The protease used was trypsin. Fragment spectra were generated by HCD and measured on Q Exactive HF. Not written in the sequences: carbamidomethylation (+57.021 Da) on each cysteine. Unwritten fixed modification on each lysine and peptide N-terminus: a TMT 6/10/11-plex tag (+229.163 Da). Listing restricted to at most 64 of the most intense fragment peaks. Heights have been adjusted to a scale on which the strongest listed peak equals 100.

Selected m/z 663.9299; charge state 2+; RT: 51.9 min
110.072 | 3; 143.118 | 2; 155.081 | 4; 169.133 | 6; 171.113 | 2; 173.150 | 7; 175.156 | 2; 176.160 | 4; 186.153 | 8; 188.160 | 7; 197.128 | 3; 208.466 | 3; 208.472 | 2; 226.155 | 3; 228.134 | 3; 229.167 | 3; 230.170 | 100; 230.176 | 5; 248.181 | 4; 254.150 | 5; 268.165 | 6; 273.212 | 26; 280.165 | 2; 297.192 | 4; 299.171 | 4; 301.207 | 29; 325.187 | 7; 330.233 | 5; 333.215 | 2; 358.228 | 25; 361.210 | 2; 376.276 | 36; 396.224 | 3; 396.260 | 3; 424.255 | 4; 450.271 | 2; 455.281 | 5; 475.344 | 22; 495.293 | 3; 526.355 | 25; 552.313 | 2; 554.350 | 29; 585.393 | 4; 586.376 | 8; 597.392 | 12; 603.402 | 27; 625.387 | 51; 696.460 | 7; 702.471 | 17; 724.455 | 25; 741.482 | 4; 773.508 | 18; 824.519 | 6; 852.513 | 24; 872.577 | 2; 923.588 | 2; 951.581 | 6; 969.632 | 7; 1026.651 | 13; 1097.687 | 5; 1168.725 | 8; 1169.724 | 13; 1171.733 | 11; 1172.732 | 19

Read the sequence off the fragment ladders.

From precursor m/z 663.9299 and charge 2+, the neutral mass comes to 1325.845 Da.

Series: y; read from: C-terminus; start: water plus a proton (19.018):
y1 376.276: +357.258 = K(+229.16)
y2 475.344: +99.068 = V
y3 603.402: +128.058 = Q
y4 702.471: +99.069 = V
y5 773.508: +71.037 = A
y6 872.577: +99.069 = V
y7 969.632: +97.055 = P
y8 1026.651: +57.019 = G
Between the last y ion and the whole peptide (MH+): 300.20 = A with the terminal +229.16

In the b series, reading runs from the N-terminus and begins at a proton (1.007):
b1 301.207: +300.200 = A with the terminal +229.16
b2 358.228: +57.021 = G
b3 455.281: +97.053 = P
b4 554.350: +99.069 = V
b5 625.387: +71.037 = A
b6 724.455: +99.068 = V
b7 852.513: +128.058 = Q
b8 951.581: +99.068 = V
MH+ minus water minus the last b ion: 357.26 = K(+229.16)

Result: AGPVAVQVK, 1325.844 Da (calculated).

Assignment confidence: very high
Identified fragments:
mz,ion
143.12,internal-VA-CO
155.08,internal-GP
169.13,internal-PV-CO
171.11,internal-VA
197.13,internal-PV
228.13,internal-VQ
230.17,tag ion
254.15,internal-GPV
268.17,internal-PVA
273.21,a1
299.17,internal-AVQ
301.21,b1
325.19,internal-GPVA
330.23,a2
358.23,b2
376.28,y1
455.28,b3
475.34,y2
495.29,internal-PVAVQ
526.36,a4
554.35,b4
585.39,y3-H2O
586.38,y3-NH3
597.39,a5
603.40,y3
625.39,b5
696.46,a6
702.47,y4
724.46,b6
773.51,y5
824.52,a7
852.51,b7
872.58,y6
923.59,a8
951.58,b8
969.63,y7
1026.65,y8